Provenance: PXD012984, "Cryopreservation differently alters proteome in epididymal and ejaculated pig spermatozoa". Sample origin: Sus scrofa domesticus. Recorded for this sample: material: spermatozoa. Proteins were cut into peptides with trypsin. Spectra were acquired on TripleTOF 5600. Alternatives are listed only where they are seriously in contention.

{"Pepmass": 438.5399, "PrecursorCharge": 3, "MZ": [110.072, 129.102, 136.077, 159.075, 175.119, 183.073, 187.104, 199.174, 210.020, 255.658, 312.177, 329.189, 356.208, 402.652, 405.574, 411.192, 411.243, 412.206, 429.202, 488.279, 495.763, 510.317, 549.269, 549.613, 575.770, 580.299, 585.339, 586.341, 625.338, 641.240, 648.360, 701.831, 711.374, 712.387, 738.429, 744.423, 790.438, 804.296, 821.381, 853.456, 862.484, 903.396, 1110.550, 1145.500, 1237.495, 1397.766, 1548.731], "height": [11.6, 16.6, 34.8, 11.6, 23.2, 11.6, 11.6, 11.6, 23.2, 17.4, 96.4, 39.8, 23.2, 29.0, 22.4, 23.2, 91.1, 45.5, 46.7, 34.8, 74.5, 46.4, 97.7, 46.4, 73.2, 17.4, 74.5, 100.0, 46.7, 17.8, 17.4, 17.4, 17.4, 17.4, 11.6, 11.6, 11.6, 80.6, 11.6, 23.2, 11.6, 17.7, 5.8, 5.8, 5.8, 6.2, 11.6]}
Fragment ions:
m/z 175.119: y1 +R
m/z 312.177: y2 +H
m/z 411.243: y3 +V
m/z 510.317: y4 +V
m/z 255.658: y4(2+)
m/z 625.338: y5 +D
m/z 738.429: y6 +L
m/z 853.456: y7 +D
m/z 495.763: y8(2+) +H
m/z 575.770: y9(2+) +C[Carbamidomethyl]
m/z 804.296: b6
m/z 402.652: b6(2+)
m/z 110.072: imm. H
m/z 136.077: imm. Y
Leading candidate: YC[Carbamidomethyl]HDLDVVHR
Estimated probability: 0.99
Alternative assignments: none in contention
Elemental formula: C56H84N18O17S; Theoretical neutral mass: 1312.5983 Da; Bond coverage: 9 of 9; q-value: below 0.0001; Protein: non-specific serine/threonine protein kinase (TSSK2, A0A4X1UQE5)